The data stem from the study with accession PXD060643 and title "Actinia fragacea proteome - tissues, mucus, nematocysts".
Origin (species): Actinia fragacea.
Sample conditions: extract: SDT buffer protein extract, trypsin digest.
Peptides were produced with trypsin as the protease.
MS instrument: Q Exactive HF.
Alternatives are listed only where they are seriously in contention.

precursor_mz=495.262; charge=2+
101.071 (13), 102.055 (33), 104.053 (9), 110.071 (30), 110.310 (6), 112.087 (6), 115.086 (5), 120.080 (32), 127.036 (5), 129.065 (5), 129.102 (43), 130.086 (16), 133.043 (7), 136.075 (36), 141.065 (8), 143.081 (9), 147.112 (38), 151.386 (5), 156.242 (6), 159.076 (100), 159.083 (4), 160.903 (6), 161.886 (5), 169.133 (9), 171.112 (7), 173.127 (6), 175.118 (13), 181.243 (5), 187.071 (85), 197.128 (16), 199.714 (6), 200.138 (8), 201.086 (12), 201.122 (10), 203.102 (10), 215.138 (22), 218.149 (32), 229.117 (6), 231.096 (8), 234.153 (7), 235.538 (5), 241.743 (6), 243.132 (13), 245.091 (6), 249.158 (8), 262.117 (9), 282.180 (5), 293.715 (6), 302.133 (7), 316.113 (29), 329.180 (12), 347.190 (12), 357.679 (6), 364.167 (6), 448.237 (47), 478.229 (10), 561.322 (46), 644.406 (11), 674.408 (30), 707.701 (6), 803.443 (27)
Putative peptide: DAELLTEAK, 0.99
Modifications: none
Bond coverage: 7 of 8
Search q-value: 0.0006
Protein: Dystrophin-like (LOC116295253, A0A6P8HTY3)
Location: 3726-3734
Neutral mass: 988.509 Da
Order not shown by the fragments: D1-A2
Annotation: [(102.055, "imm. E"), (129.102, "y1-H2O"), (130.086, "y1-NH3"), (147.112, "y1"), (159.076, "a2"), (187.071, "b2"), (197.128, "int LT-H2O"), (200.138, "y2-H2O"), (201.086, "int AE"), (201.122, "y2-NH3"), (203.102, "int TE-CO"), (215.138, "int LT"), (218.149, "y2"), (231.096, "int TE"), (243.132, "int EL"), (302.133, "int TEA"), (316.113, "b3"), (329.180, "y3-H2O"), (347.190, "y3"), (448.237, "y4"), (561.322, "y5"), (674.408, "y6"), (803.443, "y7")]